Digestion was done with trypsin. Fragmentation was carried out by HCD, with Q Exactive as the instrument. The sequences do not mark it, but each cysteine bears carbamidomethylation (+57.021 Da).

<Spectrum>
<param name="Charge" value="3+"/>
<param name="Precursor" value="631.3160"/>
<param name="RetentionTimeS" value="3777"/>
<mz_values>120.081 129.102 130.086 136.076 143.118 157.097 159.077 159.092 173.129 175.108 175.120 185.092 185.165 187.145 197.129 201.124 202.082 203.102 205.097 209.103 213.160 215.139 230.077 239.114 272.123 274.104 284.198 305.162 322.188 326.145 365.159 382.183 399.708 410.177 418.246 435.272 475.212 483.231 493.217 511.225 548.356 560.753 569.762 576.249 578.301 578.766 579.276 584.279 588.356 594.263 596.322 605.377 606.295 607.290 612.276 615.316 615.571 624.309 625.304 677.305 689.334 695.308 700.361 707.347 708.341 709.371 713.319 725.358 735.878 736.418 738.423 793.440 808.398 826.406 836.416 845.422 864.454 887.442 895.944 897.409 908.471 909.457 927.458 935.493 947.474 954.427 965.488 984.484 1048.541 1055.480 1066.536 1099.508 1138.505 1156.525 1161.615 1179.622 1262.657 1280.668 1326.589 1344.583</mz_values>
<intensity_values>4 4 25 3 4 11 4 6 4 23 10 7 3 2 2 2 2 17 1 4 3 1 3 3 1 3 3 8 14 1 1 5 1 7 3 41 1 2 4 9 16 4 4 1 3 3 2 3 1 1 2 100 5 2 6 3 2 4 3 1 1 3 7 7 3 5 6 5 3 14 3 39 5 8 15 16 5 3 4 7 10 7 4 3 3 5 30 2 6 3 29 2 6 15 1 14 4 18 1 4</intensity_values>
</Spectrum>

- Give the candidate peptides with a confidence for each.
  #1 TTSNAHTLTGDGMGIIFR, high

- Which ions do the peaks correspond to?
  immonium F 120.081, TG internal 159.077, a2 175.108, y1 175.120, b2-H2O 185.092, TL-CO internal 187.145, TL-H2O internal 197.129, SN internal 202.082, b2 203.102, AH internal 209.103, TL internal 215.139, GDG internal 230.077, HT internal 239.114, b3-H2O 272.123, TGD internal 274.104, GII internal 284.198, y2-NH3 305.162, y2 322.188, SNAH internal 410.177, y3-NH3 418.246, y3 435.272, b5 475.212, y4 548.356, b12-H2O(2+) 569.762, b12(2+) 578.766, a6 584.279, y5-NH3 588.356, b6-H2O 594.263, y5 605.377, b6 612.276, b7-H2O 695.308, y13-H2O(2+) 700.361, y13(2+) 709.371, b7 713.319, y14-H2O(2+) 735.878, y6 736.418, y7 793.440, b8-H2O 808.398, b8 826.406, y16-H2O(2+) 836.416, y16(2+) 845.422, y17-NH3(2+) 887.442, y17(2+) 895.944, y8 908.471, b9 927.458, y9-H2O 947.474, y9 965.488, b10 984.484, y10 1066.536, b11 1099.508, b12-H2O 1138.505, b12 1156.525, y11-H2O 1161.615, y11 1179.622, y12-H2O 1262.657, y12 1280.668, b14-H2O 1326.589, b14 1344.583